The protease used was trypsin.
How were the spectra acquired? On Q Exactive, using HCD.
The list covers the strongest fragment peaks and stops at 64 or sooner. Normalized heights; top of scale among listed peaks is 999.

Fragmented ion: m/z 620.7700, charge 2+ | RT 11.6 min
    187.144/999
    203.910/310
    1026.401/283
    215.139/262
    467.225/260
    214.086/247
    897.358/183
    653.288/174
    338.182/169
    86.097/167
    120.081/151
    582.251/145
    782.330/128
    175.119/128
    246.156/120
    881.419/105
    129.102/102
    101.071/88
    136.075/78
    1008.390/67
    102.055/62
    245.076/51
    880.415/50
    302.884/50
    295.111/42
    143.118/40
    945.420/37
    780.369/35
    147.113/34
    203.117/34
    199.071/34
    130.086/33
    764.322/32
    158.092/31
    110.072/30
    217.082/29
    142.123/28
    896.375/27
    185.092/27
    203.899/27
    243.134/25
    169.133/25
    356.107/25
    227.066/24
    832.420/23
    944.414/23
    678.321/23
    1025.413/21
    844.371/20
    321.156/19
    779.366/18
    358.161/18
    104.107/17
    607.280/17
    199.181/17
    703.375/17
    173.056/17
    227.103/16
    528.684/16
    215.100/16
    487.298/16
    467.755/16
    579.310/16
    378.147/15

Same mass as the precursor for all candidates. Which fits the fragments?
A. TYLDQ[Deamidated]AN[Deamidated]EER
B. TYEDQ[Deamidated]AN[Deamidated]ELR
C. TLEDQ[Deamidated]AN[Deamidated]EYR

Option C: TLEDQ[Deamidated]AN[Deamidated]EYR.

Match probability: 99%
Labelled peaks:
86.097	immonium L/I
102.055	immonium E
136.075	immonium Y
158.092	y1-NH3+
175.119	y1+
187.144	a2+
215.139	b2+
217.082	internal ED-CO
227.066	internal ED-H2O
243.134	internal LE
245.076	internal ED
321.156	y2-NH3+
338.182	y2+
358.161	internal LED
467.225	y3+
582.251	y4+
653.288	y5+
764.322	y6-H2O+
782.330	y6+
897.358	y7+
1008.390	y8-H2O+
1026.401	y8+